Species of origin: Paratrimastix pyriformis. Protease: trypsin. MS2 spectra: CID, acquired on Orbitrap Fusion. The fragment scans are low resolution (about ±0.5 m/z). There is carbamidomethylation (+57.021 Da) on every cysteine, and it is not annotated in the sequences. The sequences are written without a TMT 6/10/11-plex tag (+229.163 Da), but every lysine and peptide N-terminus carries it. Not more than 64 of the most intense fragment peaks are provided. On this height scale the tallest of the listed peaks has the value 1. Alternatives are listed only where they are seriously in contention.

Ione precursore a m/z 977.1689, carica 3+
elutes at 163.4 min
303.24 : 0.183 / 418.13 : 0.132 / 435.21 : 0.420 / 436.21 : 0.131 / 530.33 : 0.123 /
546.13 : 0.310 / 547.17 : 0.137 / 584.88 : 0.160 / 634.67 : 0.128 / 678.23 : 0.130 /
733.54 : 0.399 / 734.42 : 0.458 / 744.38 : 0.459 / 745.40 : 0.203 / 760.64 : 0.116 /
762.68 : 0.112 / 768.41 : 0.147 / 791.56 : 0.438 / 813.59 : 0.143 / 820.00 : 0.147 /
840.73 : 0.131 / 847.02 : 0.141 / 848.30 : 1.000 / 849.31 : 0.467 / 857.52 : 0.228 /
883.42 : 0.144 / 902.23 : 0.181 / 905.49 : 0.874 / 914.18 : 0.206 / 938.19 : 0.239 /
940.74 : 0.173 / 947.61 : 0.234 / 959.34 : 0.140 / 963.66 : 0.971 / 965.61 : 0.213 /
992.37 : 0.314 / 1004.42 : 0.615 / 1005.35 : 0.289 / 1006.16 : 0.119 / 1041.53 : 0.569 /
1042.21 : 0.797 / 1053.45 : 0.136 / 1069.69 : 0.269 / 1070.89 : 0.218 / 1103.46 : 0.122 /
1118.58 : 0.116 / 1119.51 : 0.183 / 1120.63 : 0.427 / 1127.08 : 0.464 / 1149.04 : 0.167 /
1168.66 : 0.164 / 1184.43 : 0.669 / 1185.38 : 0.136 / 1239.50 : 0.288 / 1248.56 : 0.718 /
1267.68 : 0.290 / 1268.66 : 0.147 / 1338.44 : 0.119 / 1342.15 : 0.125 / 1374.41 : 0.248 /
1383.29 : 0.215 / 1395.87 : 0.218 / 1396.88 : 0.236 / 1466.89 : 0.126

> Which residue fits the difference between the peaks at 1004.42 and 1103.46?
Delta = 99.04; match: valine (V) (residue mass 99.07).

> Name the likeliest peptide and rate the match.
DGQLTPVEVVQACSLVGVGIDQPTAM[+15.9949]
Estimated probability: 99%

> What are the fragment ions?
435.21 [y4]; 436.21 [y4 M+1]; 530.33 [b3]; 678.23 [y6]; 744.38 [b5]; 745.40 [b5 M+1]; 848.30 [y8]; 849.31 [y8 M+1]; 857.52 [b14^2]; 914.18 [b15^2]; 963.66 [b16^2]; 992.37 [b17^2]; 1004.42 [y10]; 1005.35 [y10 M+1]; 1041.53 [b18^2]; 1069.69 [b8]; 1070.89 [b8 M+1]; 1103.46 [y11]; 1127.08 [b20^2]; 1168.66 [b9]; 1184.43 [b21^2]; 1248.56 [b22^2]; 1267.68 [b10]; 1268.66 [b10 M+1]; 1395.87 [b11]; 1396.88 [b11 M+1]; 1466.89 [b12]

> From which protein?
Fascin-like domain-containing protein (PAPYR_8497, A0ABQ8UF56), residues 26 to 51.

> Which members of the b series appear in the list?
b3, b5, b8, b9, b10, b11, b12, b14, b15, b16, b17, b18, b20, b21 and b22.